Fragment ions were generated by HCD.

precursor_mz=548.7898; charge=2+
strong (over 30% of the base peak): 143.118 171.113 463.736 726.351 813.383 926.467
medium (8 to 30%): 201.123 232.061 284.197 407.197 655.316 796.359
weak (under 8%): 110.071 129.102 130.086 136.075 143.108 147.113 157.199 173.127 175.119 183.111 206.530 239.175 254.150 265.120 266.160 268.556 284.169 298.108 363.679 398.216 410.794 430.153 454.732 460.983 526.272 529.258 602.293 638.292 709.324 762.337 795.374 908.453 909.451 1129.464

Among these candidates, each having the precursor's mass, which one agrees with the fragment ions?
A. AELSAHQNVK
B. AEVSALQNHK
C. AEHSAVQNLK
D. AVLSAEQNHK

Option D, AVLSAEQNHK. Ion types: b and y; matched: 1 for A, 4 for B, 1 for C and 13 for D.

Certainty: almost certain
What each peak is:
H immonium: 110.071
y1-H2O: 129.102
y1-NH3: 130.086
a2: 143.118
y1: 147.113
b2: 171.113
internal LS-CO: 173.127
internal LS-H2O: 183.111
internal LS: 201.123
y2-H2O: 266.160
y2: 284.169
b3: 284.197
y6(2+): 363.679
y3: 398.216
y7(2+): 407.197
y8-H2O(2+): 454.732
y8(2+): 463.736
y4: 526.272
y5-NH3: 638.292
y5: 655.316
y6-NH3: 709.324
y6: 726.351
y7-H2O: 795.374
y7-NH3: 796.359
y7: 813.383
y8-H2O: 908.453
y8: 926.467